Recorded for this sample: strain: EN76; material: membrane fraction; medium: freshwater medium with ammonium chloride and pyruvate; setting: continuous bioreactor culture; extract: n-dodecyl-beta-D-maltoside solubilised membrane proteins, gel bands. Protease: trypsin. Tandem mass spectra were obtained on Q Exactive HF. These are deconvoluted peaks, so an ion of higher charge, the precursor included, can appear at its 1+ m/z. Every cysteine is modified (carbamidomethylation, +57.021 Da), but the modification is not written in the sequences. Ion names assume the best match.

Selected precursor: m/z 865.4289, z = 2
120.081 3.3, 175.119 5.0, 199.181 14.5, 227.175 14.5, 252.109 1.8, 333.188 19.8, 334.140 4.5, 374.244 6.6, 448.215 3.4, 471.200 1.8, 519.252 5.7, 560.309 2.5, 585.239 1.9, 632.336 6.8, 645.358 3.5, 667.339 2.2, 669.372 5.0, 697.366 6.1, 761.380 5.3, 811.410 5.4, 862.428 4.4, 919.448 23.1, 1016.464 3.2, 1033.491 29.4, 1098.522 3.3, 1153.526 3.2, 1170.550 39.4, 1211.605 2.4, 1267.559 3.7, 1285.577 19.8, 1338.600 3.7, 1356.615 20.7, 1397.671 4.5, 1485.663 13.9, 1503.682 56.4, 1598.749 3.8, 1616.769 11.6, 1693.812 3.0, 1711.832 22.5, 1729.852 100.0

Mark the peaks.
y1 +R at 175.119 | y3 +SA at 333.188 | y4 +D at 448.215 | y5 +A at 519.252 | y6 +I at 632.336 | y7 +E at 761.380 | y8 +T at 862.428 | y9 +G at 919.448 | y10 +N at 1033.491 | y11 +H at 1170.550 | y12 +D at 1285.577 | y13 +A at 1356.615 | y14 +F at 1503.682 | y15 +I at 1616.769 | b2 +II at 227.175 | b3 +F at 374.244 | b5 +AD at 560.309 | b6 +H at 697.366 | b7 +N at 811.410 | b10 +GTE at 1098.522 | b11 +I at 1211.605 | b13 +AD at 1397.671 | y10-NH3 at 1016.464 | y11-NH3 at 1153.526 | y12-H2O at 1267.559 | y13-H2O at 1338.600 | y14-H2O at 1485.663 | y15-H2O at 1598.749 | a2 at 199.181 | a6 at 669.372 | prec at 1729.852 | int. HN at 252.109 | int. FAD at 334.140 | int. FADH at 471.200 | F immonium at 120.081

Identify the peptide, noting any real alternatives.
IIFADHNGTEIADSAR, probability 99%

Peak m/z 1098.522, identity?
At m/z 1098.522 the ion is b10, which denotes the first 10 residues (IIFADHNGTE), charge 1+.